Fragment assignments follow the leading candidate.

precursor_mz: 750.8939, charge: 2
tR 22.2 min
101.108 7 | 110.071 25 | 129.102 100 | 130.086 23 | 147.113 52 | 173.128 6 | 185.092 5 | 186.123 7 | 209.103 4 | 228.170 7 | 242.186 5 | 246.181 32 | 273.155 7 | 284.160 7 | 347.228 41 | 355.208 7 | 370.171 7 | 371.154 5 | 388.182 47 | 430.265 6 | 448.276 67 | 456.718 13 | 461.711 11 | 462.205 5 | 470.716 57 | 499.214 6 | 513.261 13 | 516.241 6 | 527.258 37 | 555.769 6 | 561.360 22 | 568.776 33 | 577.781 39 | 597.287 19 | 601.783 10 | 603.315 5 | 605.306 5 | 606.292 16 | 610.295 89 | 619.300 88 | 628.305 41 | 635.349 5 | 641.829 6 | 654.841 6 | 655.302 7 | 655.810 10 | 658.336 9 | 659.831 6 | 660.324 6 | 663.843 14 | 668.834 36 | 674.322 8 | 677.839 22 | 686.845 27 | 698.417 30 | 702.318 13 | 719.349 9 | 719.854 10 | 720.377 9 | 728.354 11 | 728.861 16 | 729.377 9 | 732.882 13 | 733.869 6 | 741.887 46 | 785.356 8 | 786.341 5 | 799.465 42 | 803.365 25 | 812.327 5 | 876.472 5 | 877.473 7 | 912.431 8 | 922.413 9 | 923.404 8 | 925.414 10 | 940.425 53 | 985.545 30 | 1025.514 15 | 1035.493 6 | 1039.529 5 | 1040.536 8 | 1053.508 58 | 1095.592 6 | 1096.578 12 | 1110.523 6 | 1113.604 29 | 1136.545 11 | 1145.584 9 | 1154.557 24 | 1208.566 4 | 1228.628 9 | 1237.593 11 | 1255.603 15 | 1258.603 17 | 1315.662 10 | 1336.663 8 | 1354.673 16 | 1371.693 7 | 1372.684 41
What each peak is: 147.113 is y1 +K | 246.181 is y2 +V | 347.228 is y3 +T | 448.276 is y4 +T | 561.360 is y5 +I | 698.417 is y6 +H | 799.465 is y7 +T | 985.545 is y8 +W | 1113.604 is y9 +Q | 1228.628 is y10 +D | 1315.662 is y11 +S | 658.336 is y11²⁺ | 1372.684 is y12 +G | 686.845 is y12²⁺ | 186.123 is b2 +KG | 273.155 is b3 +S | 388.182 is b4 +D | 516.241 is b5 +Q | 702.318 is b6 +W | 803.365 is b7 +T | 940.425 is b8 +H | 470.716 is b8²⁺ | 1053.508 is b9 +I | 527.258 is b9²⁺ | 1154.557 is b10 +T | 577.781 is b10²⁺ | 1255.603 is b11 +T | 628.305 is b11²⁺ | 1354.673 is b12 +V | 677.839 is b12²⁺ | 129.102 is y1-H2O | 130.086 is y1-NH3 | 228.170 is y2-H2O | 430.265 is y4-H2O | 1095.592 is y9-H2O | 1096.578 is y9-NH3 | 370.171 is b4-H2O | 371.154 is b4-NH3 | 499.214 is b5-NH3 | 785.356 is b7-H2O | 786.341 is b7-NH3 | 922.413 is b8-H2O | 923.404 is b8-NH3 | 461.711 is b8-H2O²⁺ | 462.205 is b8-NH3²⁺ | 1035.493 is b9-H2O | 1136.545 is b10-H2O | 568.776 is b10-H2O²⁺ | 1237.593 is b11-H2O | 619.300 is b11-H2O²⁺ | 1336.663 is b12-H2O | 668.834 is b12-H2O²⁺ | 101.108 is a1 | 674.322 is a6 | 912.431 is a8 | 1025.514 is a9 | 741.887 is precursor-H2O²⁺ | 110.071 is H immonium
Leading candidate: KGSDQWTHITTVK
Match confidence: firm
Other possibilities: none in contention
Molecular formula: C66H105N19O21
Precursor mass error: +0.0 ppm
Explained intensity: 77%
Bond coverage: 12 of 12
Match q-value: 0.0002
Protein match: Titin (TTN, Q8WZ42)
Position in protein: 21933-21945
Protein's organism: Homo sapiens

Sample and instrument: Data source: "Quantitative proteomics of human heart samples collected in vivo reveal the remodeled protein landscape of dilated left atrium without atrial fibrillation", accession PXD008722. organism=Homo sapiens. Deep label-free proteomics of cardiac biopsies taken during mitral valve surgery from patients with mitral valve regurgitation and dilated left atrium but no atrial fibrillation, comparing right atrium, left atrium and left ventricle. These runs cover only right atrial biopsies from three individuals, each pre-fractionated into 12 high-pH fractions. Sample details: material: right atrium biopsy; clinical group: mitral valve regurgitation; fraction: 3. Protease for the digest: trypsin. Instrument: Q Exactive, HCD.